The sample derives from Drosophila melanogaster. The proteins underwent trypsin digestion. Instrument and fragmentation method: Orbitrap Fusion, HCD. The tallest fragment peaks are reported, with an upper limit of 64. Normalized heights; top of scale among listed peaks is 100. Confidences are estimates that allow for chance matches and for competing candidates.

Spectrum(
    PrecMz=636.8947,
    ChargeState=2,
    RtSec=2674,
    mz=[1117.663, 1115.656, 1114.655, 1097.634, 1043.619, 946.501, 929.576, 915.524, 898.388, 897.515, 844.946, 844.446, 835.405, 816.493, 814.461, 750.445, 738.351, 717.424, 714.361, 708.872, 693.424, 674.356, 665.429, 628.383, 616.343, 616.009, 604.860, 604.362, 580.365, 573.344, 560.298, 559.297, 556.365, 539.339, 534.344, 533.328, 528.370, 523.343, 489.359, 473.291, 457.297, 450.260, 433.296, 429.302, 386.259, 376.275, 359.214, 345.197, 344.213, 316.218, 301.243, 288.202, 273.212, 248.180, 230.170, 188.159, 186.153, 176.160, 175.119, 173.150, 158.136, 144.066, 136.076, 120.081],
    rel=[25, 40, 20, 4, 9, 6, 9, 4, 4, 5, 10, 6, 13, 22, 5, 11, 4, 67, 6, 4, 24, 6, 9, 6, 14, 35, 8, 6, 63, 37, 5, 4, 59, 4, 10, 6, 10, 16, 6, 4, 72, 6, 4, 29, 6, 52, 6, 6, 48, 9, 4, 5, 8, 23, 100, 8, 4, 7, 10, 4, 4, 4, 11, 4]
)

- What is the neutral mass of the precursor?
  1271.775 Da, which is the difference m/z − 1.00728 multiplied by 2.

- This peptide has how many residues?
  A total of 7 residues.

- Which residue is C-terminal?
  That is lysine (K).

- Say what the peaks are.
  120.081 F immonium; 230.170 whole tag; 316.218 a1+; 344.213 b1+; 359.214 y4++; 376.275 y1+; 429.302 a2+; 457.297 b2+; 523.343 y2+; 528.370 a3+; 539.339 b3-NH3+; 556.365 b3+; 580.365 y3+; 628.383 precursor-NH3++; 665.429 a4+; 693.424 b4+; 717.424 y4+; 750.445 b5+; 816.493 y5+; 897.515 b6+; 929.576 y6+

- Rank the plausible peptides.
  (tmt)-NLVHGFK(tmt), 0.99

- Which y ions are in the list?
  y1, y2, y3, y4, y5 and y6.

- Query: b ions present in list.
  b1, b2, b3, b4, b5 and b6.

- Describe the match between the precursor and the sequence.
  Error -0.6 ppm vs. calculated m/z 636.8951.

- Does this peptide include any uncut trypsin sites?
  Count: 0.